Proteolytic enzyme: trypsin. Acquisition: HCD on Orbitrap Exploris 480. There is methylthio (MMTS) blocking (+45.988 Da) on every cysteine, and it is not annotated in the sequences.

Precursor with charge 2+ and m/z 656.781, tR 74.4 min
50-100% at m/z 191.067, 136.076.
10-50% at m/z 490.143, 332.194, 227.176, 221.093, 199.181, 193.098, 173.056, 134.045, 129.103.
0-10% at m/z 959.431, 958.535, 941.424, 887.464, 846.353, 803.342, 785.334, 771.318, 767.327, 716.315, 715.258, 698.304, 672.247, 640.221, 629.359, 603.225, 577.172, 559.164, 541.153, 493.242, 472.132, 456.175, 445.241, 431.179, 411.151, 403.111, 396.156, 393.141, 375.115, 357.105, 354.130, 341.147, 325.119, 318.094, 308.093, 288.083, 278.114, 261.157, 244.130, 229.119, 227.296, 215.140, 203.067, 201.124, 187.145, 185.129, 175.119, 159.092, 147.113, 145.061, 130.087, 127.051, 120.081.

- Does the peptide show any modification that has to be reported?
  None to report.

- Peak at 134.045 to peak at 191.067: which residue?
  A residue mass of 57.021, that of glycine (G), matches the observed gap of 57.022.

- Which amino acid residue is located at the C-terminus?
  Aspartate, written D.

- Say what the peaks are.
    134.045 y1+
  191.067 y2+
  354.130 y3+
  411.151 y4+
  227.176 b2+
  716.315 b7+
  803.342 b8+
  959.431 b10+
  173.056 y2-H2O+
  393.141 y4-H2O+
  698.304 b7-H2O+
  785.334 b8-H2O+
  941.424 b10-H2O+
  199.181 a2+
  193.098 int. GY-CO
  201.124 int. LS
  203.067 int. SD
  221.093 int. GY
  244.130 int. SVG
  278.114 int. GYG
  288.083 int. DDG
  318.094 int. SDD
  375.115 int. SDDG
  403.111 int. DDGD
  431.179 int. LSDD
  136.076 immonium Y

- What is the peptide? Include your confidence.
  LLSDDGDSVGYGD
Chance of being right: 0.99

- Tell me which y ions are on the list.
  y1, y2, y3 and y4.

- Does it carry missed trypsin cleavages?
  No, none.